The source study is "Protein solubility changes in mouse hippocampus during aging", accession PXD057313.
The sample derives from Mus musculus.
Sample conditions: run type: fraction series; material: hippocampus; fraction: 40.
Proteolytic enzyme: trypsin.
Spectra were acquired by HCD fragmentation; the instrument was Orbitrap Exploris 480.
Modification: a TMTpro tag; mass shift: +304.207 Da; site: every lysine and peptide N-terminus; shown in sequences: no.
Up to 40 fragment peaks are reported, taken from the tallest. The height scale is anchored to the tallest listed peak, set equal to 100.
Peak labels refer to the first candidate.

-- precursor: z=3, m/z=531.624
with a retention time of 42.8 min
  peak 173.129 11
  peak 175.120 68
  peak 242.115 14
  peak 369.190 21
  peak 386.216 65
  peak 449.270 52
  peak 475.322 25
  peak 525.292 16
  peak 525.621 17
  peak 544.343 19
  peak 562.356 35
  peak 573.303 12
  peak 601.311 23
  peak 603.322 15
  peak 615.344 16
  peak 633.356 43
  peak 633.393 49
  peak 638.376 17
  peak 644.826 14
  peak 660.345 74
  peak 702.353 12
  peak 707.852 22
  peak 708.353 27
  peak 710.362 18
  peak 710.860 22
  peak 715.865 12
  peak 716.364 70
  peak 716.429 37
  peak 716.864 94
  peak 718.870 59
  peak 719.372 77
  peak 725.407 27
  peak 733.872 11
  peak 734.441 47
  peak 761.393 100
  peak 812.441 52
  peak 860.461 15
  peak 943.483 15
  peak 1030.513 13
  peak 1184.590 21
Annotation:
y1+: 175.120
int GPS: 242.115
y3-NH3+: 369.190
y3+: 386.216
b2+: 449.270
y4-NH3+: 525.292
prec-H2O+++: 525.621
y11++: 601.311
b4-H2O+: 615.344
b4+: 633.356
y5-NH3+: 638.376
y6-NH3+: 725.407
y7-NH3+: 812.441
y8-NH3+: 943.483
y9-NH3+: 1030.513
y11-NH3+: 1184.590
Proposed sequence: SGPSMSSLRPNR (90%)
PTMs: only the fixed ones | Chemical formula: C59[13C]7H114N20[15N]2O21S | Calculated mass: 1591.8425 Da | Backbone bonds with an ion: 5 of 11 | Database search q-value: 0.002 | Precursor neutral mass: 1591.850 Da